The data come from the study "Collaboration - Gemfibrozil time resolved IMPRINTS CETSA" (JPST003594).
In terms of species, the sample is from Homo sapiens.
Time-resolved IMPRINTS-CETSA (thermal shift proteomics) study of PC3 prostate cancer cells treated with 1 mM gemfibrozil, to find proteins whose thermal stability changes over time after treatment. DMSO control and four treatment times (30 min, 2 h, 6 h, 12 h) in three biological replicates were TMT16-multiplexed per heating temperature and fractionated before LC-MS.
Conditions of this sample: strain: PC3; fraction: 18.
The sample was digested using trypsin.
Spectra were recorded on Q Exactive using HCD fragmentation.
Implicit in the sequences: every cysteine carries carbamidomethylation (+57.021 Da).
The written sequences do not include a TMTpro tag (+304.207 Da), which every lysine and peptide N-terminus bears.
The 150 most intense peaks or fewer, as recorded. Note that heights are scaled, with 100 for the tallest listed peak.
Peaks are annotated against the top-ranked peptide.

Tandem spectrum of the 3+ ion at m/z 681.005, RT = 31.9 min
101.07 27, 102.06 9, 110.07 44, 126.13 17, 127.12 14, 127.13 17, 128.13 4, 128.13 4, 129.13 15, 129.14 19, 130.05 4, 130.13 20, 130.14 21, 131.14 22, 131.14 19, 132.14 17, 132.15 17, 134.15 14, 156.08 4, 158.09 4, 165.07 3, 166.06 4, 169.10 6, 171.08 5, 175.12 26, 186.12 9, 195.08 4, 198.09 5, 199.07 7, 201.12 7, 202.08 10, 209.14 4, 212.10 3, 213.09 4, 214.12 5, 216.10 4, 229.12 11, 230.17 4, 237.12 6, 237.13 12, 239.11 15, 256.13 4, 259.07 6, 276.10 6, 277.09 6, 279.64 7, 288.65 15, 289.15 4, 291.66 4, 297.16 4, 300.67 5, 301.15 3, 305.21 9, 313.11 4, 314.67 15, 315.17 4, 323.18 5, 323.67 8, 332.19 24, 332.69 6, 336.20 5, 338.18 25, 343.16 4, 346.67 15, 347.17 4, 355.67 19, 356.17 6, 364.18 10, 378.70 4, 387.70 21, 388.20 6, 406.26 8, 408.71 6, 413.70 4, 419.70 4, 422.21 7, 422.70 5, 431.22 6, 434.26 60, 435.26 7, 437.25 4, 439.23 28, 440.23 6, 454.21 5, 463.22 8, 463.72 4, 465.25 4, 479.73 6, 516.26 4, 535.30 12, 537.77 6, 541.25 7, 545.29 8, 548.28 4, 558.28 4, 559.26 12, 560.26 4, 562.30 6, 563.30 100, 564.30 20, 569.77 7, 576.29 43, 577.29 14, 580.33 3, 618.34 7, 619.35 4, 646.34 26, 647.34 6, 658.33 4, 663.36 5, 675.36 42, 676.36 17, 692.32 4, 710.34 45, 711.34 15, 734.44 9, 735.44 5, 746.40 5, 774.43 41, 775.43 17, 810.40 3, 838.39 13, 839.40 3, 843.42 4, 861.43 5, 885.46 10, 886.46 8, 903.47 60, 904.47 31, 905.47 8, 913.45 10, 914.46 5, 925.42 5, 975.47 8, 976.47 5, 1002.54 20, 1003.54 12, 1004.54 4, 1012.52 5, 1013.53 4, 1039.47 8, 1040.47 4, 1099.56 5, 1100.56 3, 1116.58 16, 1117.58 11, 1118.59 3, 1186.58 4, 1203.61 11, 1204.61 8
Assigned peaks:
| m/z | ion |
|---|---|
| 175.12 | y1 |
| 338.18 | y2 |
| 439.23 | y3 |
| 576.29 | y4 |
| 288.65 | y4++ |
| 675.36 | y5 |
| 774.43 | y6 |
| 903.47 | y7 |
| 1002.54 | y8 |
| 1116.58 | y9 |
| 1203.61 | y10 |
| 434.26 | b1 |
| 563.30 | b2 |
| 710.34 | b3 |
| 838.39 | b4 |
| 925.42 | b5 |
| 1039.47 | b6 |
| 158.09 | y1-NH3 |
| 558.28 | y4-H2O |
| 559.26 | y4-NH3 |
| 279.64 | y4-H2O++ |
| 658.33 | y5-NH3 |
| 885.46 | y7-H2O |
| 1099.56 | y9-NH3 |
| 1186.58 | y10-NH3 |
| 545.29 | b2-H2O |
| 646.34 | b3-CH4SO |
| 692.32 | b3-H2O |
| 861.43 | b5-CH4SO |
| 975.47 | b6-CH4SO |
| 406.26 | a1 |
| 535.30 | a2 |
| 810.40 | a4 |
| 186.12 | internal NV-CO |
| 198.09 | internal QS-H2O |
| 201.12 | internal VE-CO |
| 202.08 | internal SN |
| 209.14 | internal VH-CO |
| 214.12 | internal NV |
| 216.10 | internal QS |
| 229.12 | internal VE |
| 237.13 | internal VH |
| 239.11 | internal HT |
| 259.07 | internal EM[+15.9949]-H2O |
| 276.10 | internal M[+15.9949]Q |
| 277.09 | internal EM[+15.9949] |
| 301.15 | internal SNV |
| 336.20 | internal VVH |
| 343.16 | internal NVE |
| 437.25 | internal VVHT |
| 465.25 | internal EVVH |
| 101.07 | imm. Q |
| 102.06 | imm. E |
| 110.07 | imm. H |
| 305.21 | whole tag |
| 126.13 | reporter |
| 127.12 | reporter |
| 127.13 | reporter |
| 128.13 | reporter |
| 128.13 | reporter |
| 129.13 | reporter |
| 129.14 | reporter |
| 130.13 | reporter |
| 130.14 | reporter |
| 131.14 | reporter |
| 131.14 | reporter |
| 132.14 | reporter |
| 132.15 | reporter |
| 134.15 | reporter |
| 289.15 | y4++ M+1 |
| 435.26 | b1 M+1 |
| 440.23 | y3 M+1 |
| 560.26 | y4-NH3 M+1 |
| 564.30 | b2 M+1 |
| 577.29 | y4 M+1 |
| 647.34 | b3-CH4SO M+1 |
| 676.36 | y5 M+1 |
| 711.34 | b3 M+1 |
| 775.43 | y6 M+1 |
| 839.40 | b4 M+1 |
| 886.46 | y7-H2O M+1 |
| 904.47 | y7 M+1 |
| 905.47 | y7 M+2 |
| 976.47 | b6-CH4SO M+1 |
| 1003.54 | y8 M+1 |
| 1004.54 | y8 M+2 |
| 1040.47 | b6 M+1 |
| 1100.56 | y9-NH3 M+1 |
| 1117.58 | y9 M+1 |
| 1118.59 | y9 M+2 |
| 1204.61 | y10 M+1 |
Proposed peptides:
1. EEM[+15.9949]QSNVEVVHTYR, probability 99%
Molecular formula: C80[13C]7H138N22[15N]2O30S
Bonds covered: 13 of 13
From protein: Protein NDRG1 (NDRG1, Q92597)
Position in protein: 199-212
Species: Homo sapiens
Precursor neutral mass: 2039.993 Da